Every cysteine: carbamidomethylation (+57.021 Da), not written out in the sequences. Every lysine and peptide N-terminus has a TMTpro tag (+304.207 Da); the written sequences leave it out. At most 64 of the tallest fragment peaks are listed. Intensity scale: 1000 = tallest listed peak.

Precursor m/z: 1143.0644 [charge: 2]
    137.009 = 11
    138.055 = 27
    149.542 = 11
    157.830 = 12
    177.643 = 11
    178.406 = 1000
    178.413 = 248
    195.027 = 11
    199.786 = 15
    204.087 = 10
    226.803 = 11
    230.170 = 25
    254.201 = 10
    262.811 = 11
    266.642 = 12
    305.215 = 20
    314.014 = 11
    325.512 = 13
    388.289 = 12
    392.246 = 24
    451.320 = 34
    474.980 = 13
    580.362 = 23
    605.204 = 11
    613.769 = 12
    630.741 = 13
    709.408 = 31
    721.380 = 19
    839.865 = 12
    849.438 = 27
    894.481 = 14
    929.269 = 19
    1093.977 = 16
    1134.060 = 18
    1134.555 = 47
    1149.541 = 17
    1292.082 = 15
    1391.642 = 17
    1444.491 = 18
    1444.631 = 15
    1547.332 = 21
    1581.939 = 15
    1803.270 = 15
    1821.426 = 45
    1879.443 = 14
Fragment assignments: 451.32 y1 +K; 580.36 y2 +E; 709.41 y3 +E; 894.48 y5 +GQ; 392.25 b1 +S; 721.38 b6; 849.44 b8 +GA; 1149.54 b12; 1391.64 b14 +QN; 1134.06 precursor-H2O 2+; 1134.56 precursor-NH3 2+; 305.22 whole tag
Best hit: SAGGSGGAGGGEQNGQEEK [90%]
PTMs: only the fixed ones; Monoisotopic mass: 2284.1177 Da; Precursor error: -1.5 ppm; Share of listed intensity explained: 14%; Source protein: Mothers against decapentaplegic homolog 2 (SMAD2, Q15796); Location: 21-39; Taxon: Homo sapiens; Observed mass: 2284.114 Da; Order not fixed by the main ion series: A2-G6, G7-A8, G9-E12, Q13-N14, G15-Q16

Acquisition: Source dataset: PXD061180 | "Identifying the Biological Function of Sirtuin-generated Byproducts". Biological source: Homo sapiens. Sample conditions: strain: HCT116; material: cell lysate; extract: soluble fraction after 48-58 °C heat gradient; multiplexed treatments: water control, O-acetyl-ADP-ribose, ADP-ribose, nicotinamide, NAD, AMP (1 mM each). The digestion used trypsin. Mass spectrometer: Orbitrap Fusion Lumos. Fragmentation method: HCD.